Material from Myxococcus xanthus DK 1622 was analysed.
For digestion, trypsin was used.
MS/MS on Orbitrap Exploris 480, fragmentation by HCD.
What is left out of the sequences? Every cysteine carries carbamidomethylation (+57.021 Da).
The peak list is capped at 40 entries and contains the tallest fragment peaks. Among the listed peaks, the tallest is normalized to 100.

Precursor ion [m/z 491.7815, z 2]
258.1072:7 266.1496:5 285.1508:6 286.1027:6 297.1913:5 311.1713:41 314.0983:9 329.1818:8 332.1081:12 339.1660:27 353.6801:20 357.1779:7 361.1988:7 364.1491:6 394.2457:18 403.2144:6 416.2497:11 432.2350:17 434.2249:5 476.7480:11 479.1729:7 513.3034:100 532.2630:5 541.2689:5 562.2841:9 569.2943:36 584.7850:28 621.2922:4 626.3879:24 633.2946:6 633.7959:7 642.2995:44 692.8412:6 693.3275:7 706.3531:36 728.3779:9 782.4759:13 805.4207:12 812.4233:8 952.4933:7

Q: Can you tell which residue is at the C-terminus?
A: T, that is, threonine.

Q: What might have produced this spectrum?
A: EAGVLPPAKT, probability 0.99

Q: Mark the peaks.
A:
- 416.2497: y4
- 513.3034: y5
- 626.3879: y6
- 782.4759: y8
- 258.1072: b3
- 357.1779: b4
- 339.1660: b4-H2O
- 329.1818: a4
- 266.1496: PPA internal
- 297.1913: PAK internal
- 394.2457: PPAK internal

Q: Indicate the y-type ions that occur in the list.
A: y4, y5, y6 and y8.

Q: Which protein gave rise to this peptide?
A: TPR domain protein (MXAN_2435, Q1D9L8), residues 141 to 150.

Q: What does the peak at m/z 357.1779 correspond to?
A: The peak at m/z 357.1779 is the ion b4, which here means the first 4 residues (EAGV), charge 1+.